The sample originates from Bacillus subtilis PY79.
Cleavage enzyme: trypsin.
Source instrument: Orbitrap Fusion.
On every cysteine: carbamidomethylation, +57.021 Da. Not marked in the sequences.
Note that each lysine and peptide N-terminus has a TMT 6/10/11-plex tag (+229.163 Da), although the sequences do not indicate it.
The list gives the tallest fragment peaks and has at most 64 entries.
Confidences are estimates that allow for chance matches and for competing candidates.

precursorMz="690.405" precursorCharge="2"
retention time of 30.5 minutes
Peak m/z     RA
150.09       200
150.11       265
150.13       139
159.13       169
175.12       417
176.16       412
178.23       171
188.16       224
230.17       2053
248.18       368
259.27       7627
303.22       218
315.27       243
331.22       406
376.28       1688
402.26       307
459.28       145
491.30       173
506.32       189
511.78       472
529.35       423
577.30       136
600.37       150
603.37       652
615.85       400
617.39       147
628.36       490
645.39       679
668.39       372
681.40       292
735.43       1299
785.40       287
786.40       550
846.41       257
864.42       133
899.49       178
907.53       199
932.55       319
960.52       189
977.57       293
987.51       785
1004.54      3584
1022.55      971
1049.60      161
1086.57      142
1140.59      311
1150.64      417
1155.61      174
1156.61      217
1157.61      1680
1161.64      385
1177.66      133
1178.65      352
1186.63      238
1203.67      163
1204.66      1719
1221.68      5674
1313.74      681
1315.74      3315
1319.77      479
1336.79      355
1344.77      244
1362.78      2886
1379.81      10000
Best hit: TASRPFDK, 99%
Calculated monoisotopic mass: 1378.7974 Da; Matched intensity: 38%; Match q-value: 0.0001; Protein match: 3-oxoacyl-[acyl-carrier-protein] synthase 2 (fabF, O34340); Taxon: Bacillus subtilis
Explained peaks:
- y1 +K, 376.28
- y2 +D, 491.30
- y4 +PF, 735.43
- y7 +ASR, 1049.60
- b1 +T, 331.22
- b2 +A, 402.26
- b4 +SR, 645.39
- b7 +PFD, 1004.54
- b4-NH3, 628.36
- b7-NH3, 987.51
- a1, 303.22
- a4, 617.39
- precursor-H2O++, 681.40
- precursor, 1379.81
- whole tag, 230.17